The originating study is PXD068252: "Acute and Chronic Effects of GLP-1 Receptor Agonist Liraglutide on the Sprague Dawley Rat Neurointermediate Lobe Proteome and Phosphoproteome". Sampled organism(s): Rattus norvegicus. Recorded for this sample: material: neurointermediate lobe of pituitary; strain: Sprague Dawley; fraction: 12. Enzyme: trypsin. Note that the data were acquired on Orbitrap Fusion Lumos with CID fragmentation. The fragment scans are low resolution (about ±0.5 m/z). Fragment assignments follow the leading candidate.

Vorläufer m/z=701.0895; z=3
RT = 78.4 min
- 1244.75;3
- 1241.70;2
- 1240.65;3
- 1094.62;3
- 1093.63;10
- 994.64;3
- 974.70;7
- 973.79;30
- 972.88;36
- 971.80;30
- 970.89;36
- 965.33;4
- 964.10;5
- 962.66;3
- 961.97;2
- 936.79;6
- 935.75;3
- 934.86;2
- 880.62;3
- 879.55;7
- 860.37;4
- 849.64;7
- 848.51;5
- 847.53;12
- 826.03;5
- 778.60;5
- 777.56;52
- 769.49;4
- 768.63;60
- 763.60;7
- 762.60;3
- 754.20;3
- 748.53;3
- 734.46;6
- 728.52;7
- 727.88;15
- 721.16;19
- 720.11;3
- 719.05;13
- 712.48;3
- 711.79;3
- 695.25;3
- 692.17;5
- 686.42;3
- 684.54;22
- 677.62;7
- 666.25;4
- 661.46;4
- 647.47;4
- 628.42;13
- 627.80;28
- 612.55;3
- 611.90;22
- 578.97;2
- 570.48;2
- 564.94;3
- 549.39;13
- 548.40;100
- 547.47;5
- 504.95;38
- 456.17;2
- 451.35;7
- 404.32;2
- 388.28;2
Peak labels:
b1: 404.32
y1: 451.35
b4^2+: 504.95
y7^2+: 547.47
y2: 548.40
y2 isotope: 549.39
b5^2+: 570.48
b6^2+: 627.80
y3: 647.47
b7^2+: 684.54
b8-H2O^2+: 719.05
b8^2+: 727.88
y4: 734.46
b9-H2O^2+: 768.63
b9^2+: 777.56
b10^2+: 826.03
y5: 847.53
y5 isotope: 848.51
y10^2+: 849.64
y6: 962.66
y7: 1093.63
y7 isotope: 1094.62
Top hit: (tmtpro)-VK(tmtpro)GDMDISVPK(tmtpro)
Confidence in the match: more likely than not
Also possible: (tmtpro)-VK(tmtpro)GDMDVTVPK(tmtpro) - less likely
Measured neutral mass: 2100.247 Da